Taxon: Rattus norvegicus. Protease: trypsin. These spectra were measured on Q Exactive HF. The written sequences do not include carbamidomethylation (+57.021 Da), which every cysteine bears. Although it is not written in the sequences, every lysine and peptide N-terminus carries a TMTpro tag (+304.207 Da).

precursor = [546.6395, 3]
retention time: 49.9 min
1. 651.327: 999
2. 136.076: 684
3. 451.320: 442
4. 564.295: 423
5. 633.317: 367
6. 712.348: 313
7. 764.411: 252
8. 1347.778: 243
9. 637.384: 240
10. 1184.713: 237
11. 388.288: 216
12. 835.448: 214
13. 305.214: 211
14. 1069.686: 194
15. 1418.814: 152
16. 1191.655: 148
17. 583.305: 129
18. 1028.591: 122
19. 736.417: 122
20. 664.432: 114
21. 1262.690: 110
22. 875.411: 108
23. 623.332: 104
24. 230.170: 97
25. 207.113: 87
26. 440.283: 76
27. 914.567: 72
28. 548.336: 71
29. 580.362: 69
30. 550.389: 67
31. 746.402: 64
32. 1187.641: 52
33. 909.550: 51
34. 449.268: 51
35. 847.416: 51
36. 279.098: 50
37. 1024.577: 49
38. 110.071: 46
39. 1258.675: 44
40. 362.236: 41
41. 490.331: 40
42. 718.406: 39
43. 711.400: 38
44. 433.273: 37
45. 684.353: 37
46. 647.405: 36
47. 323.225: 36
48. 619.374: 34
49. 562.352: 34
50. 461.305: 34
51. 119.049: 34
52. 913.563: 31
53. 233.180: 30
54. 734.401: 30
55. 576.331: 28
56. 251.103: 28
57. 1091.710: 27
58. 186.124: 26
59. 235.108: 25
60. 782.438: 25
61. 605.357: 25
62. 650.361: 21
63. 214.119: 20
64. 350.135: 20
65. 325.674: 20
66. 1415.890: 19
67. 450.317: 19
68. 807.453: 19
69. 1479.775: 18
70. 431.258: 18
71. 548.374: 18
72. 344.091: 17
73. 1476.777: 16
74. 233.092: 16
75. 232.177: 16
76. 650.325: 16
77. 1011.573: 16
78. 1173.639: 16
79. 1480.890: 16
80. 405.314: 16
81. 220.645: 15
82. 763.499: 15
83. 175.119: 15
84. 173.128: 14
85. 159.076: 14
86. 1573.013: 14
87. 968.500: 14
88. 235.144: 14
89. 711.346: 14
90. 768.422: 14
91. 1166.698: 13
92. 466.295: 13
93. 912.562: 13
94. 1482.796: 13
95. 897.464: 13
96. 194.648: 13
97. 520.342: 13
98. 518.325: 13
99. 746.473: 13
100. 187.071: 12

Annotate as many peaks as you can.
imm. Y	136.076
tag ion	305.214
a1	440.283
y1	451.320
y2	550.389
b2	583.305
y3-NH3	647.405
y3	664.432
a3	684.353
b3	712.348
y4-NH3	746.473
y4	763.499
a4	847.416
b4	875.411

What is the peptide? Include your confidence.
{"YDEYVNVK": 0.99}
Likely also present: GSDSIAYDKGEK [z=4] - b2 449.268, b3 564.295, y2 580.362, y3 637.384, b4 651.327, b5 764.411, b6 835.448, y4 1069.686, y5 1184.713, y6 1347.778, y7 1418.814